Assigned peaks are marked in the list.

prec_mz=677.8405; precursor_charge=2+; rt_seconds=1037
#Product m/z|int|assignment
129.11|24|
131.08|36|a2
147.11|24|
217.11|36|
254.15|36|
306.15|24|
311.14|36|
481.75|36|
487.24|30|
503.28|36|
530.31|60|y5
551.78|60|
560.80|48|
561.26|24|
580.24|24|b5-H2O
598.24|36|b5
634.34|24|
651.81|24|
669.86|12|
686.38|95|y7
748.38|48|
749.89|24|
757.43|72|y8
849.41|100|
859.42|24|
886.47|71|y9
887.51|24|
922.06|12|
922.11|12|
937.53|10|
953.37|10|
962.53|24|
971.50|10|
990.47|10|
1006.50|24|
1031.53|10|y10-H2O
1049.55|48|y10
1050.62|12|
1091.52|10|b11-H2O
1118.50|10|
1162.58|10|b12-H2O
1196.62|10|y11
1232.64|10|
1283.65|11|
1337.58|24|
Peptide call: SAFYEAGVVQGAR
Match confidence: near certain
Calculated mass: 1353.6677 Da
Error: -0.9 ppm
Share of listed intensity explained: 36%
Bond coverage: 6 of 12
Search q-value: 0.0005
Precursor neutral mass: 1353.666 Da

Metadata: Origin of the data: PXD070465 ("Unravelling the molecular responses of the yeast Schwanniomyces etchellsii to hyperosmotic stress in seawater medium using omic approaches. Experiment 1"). Sample conditions: organism: Schwanniomyces etchellsii; strain: CECT 11406; material: yeast cells. The sample was digested using trypsin. The mass spectrometer used for acquisition was TripleTOF 6600+.